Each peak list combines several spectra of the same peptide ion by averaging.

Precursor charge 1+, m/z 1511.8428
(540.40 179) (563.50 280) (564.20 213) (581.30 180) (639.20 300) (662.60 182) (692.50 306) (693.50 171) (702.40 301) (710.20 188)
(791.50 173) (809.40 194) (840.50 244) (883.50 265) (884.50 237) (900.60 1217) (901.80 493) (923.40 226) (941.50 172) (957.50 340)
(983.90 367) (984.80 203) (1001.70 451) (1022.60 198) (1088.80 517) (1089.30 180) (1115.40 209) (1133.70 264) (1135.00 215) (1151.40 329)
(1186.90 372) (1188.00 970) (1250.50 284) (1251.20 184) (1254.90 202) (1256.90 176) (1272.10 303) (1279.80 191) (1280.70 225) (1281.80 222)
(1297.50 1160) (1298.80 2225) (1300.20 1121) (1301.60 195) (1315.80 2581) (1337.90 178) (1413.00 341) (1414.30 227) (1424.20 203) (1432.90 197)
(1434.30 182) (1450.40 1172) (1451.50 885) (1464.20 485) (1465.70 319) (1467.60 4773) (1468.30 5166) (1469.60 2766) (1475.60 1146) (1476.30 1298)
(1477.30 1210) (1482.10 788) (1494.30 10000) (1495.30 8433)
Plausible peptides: {"VPQVSTPTLVEVSR": "confident"}
Matched intensity: 12%
Bonds covered: 3 of 13
Species: Bos taurus
Assignments: y8 = 900.60 | y11 = 1188.00 | y12-NH3 = 1298.80 | y12 = 1315.80

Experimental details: Species sampled: Bos taurus. Ions fragmented via CID. Low-resolution MS/MS; allow 0.5 m/z on fragment masses.